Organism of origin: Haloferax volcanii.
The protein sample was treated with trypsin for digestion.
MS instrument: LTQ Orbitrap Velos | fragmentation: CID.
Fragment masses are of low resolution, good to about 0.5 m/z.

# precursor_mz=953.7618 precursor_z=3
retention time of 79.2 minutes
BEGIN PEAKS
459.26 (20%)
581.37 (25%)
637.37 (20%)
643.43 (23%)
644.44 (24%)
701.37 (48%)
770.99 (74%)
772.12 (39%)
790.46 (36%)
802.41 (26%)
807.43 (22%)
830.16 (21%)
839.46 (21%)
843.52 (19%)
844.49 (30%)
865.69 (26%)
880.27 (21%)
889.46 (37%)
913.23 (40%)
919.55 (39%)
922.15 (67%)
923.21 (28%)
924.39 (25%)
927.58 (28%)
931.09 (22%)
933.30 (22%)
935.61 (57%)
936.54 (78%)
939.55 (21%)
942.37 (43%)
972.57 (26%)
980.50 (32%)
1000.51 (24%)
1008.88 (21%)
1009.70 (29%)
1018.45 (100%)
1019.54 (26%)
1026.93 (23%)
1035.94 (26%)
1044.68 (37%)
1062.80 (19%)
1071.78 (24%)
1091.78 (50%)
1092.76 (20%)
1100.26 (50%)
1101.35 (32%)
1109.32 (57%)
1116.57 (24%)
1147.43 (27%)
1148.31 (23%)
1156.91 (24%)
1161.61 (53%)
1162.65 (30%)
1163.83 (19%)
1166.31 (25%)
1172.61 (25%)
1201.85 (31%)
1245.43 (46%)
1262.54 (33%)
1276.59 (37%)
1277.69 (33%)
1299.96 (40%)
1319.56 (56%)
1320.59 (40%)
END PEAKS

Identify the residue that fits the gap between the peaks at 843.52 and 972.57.
Gap 129.05: glutamate (E), residue mass 129.04.

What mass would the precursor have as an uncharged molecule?
With 1.00728 as the proton mass, (m/z − 1.00728) × 3 = 2858.264 Da.

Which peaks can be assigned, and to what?
y13++: 770.99
y19++: 1109.32
y8: 935.61
b12: 1319.56
y10: 1161.61
b23++: 1299.96
b12 iso1: 1320.59
b16-H2O++: 889.46
y18++: 1044.68
y11: 1276.59
y11 iso1: 1277.69
y10 iso1: 1162.65
y14++: 844.49
b9: 972.57
y10++: 581.37
b11: 1172.61
b18++: 1026.93
b6: 643.43
y7: 807.43
y17++: 1008.88
y15++: 880.27
y5: 637.37
b8: 843.52
b19++: 1062.80

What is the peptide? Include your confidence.
#1 GVEDEIEAEEAFYTDPEQAVEFVDK	very strong